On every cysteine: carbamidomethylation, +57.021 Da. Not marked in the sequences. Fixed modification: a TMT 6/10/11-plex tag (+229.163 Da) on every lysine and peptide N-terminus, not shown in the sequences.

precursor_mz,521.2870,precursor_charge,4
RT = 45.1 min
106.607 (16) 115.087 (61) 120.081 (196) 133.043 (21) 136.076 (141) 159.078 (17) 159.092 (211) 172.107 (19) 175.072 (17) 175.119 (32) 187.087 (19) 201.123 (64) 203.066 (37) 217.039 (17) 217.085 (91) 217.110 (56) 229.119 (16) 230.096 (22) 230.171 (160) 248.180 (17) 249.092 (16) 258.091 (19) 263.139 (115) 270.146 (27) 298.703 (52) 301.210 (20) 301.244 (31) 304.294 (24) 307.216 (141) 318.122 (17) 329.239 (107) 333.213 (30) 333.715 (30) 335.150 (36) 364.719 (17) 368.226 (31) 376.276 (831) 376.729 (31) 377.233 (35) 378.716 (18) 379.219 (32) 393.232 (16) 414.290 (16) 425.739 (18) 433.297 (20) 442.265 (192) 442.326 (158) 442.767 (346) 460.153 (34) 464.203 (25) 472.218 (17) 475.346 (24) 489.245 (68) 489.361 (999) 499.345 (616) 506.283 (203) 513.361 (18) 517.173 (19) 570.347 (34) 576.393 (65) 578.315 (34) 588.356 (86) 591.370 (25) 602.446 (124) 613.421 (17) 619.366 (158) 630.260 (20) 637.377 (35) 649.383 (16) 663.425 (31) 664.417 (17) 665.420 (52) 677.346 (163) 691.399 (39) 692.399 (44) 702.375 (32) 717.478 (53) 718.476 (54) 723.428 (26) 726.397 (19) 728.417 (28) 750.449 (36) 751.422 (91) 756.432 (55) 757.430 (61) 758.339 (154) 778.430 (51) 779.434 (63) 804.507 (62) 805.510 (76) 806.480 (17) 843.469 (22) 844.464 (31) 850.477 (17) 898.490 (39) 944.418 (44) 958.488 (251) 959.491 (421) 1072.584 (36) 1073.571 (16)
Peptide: AISSYFVSTM(+15.99)SSSIK
Confidence: 0.99
Other contenders: none in contention
Mods: oxidation on M10
Chemical formula: C87[13C]8H154N18[15N]2O29S
Error: +3.3 ppm
Share of listed intensity explained: 33%
Cleavages seen: 9 of 14
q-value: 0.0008
Protein match: Core histone macro-H2A.1 (Macroh2a1, Q02874)
Protein's organism: Rattus norvegicus
Neutral mass: 2081.119 Da
Peak labels: y1 376.276 | y2 489.361 | y3 576.393 | y4 663.425 | b1 301.210 | b2 414.290 | b4 588.356 | b5 751.422 | b6 898.490 | b4-H2O 570.347 | a5 723.428 | immonium F 120.081 | immonium Y 136.076 | tag ion 230.171
Probably mixed in: VLGPCSDILK, charge 3, m/z 520.65; its peaks: b2 442.326 | b3 499.345 | y3 602.446 | b5 756.432 | y5 804.507 | b7 958.488

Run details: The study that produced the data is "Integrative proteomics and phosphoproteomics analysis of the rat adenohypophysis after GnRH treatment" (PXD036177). The origin of the sample is Rattus norvegicus. Sample conditions: material: adenohypophysis; multiplexed conditions: negative control and GnRH (gonadorelin) treated. Digestion: trypsin. Run on Q Exactive HF, fragmented with HCD.